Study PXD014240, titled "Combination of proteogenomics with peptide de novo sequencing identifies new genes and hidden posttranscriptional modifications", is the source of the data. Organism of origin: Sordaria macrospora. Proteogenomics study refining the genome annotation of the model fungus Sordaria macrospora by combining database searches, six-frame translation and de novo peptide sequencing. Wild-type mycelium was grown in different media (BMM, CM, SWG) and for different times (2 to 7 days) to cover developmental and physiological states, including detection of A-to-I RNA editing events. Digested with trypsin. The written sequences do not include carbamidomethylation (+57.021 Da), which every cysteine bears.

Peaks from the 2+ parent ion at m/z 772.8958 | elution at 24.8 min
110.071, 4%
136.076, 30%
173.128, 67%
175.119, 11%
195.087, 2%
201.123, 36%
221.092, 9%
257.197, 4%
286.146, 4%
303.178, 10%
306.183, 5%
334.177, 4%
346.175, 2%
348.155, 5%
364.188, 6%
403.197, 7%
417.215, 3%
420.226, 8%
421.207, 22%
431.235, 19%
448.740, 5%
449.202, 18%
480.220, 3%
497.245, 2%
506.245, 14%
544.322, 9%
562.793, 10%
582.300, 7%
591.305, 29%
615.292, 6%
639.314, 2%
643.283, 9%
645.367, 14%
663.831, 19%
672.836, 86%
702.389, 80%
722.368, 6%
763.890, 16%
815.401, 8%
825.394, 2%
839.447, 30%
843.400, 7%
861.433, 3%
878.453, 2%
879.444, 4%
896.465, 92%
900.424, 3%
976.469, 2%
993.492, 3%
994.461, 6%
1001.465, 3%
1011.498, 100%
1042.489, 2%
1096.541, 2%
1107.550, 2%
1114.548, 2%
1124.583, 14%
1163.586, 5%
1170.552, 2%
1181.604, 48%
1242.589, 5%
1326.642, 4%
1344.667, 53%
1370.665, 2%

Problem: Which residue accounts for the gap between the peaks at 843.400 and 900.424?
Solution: The distance between the peaks is 57.024, which fits the residue mass of glycine (G), 57.021.

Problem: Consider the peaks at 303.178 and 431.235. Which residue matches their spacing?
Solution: Gap of 128.057 observed, consistent with residue mass 128.059 for glutamine (Q).

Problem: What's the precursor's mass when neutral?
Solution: 1543.777 Da; that is (m/z − 1.00728) times 2.

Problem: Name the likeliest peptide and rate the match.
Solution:
1) TVYGIDGHGTIQQR (very strong)

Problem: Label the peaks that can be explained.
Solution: 110.071 [imm H]; 136.076 [imm Y]; 173.128 [a2]; 175.119 [y1]; 195.087 [internal GH]; 201.123 [b2]; 221.092 [internal YG]; 286.146 [y2-NH3]; 303.178 [y2]; 334.177 [internal YGI]; 346.175 [b3-H2O]; 364.188 [b3]; 403.197 [b4-H2O]; 420.226 [y7^2]; 421.207 [b4]; 431.235 [y3]; 448.740 [y8^2]; 449.202 [internal YGID]; 497.245 [y9-H2O^2]; 506.245 [y9^2]; 544.322 [y4]; 562.793 [y10^2]; 582.300 [y11-H2O^2]; 591.305 [y11^2]; 645.367 [y5]; 663.831 [y12-H2O^2]; 672.836 [y12^2]; 702.389 [y6]; 722.368 [y13^2]; 763.890 [parent-H2O^2]; 815.401 [a8]; 825.394 [b8-H2O]; 839.447 [y7]; 843.400 [b8]; 878.453 [y8-H2O]; 879.444 [y8-NH3]; 896.465 [y8]; 900.424 [b9]; 993.492 [y9-H2O]; 994.461 [y9-NH3]; 1001.465 [b10]; 1011.498 [y9]; 1096.541 [b11-H2O]; 1107.550 [y10-NH3]; 1114.548 [b11]; 1124.583 [y10]; 1163.586 [y11-H2O]; 1181.604 [y11]; 1326.642 [y12-H2O]; 1344.667 [y12]; 1370.665 [b13]

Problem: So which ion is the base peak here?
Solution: The annotation at m/z 1011.498 is y9, which stands for the last 9 residues (DGHGTIQQR), charge 1+.

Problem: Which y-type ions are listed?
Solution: y1, y2, y3, y4, y5, y6, y7, y8, y9, y10, y11, y12 and y13.

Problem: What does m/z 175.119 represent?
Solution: mz=175.119; ion=y1; description=the last residue (R), charge 1+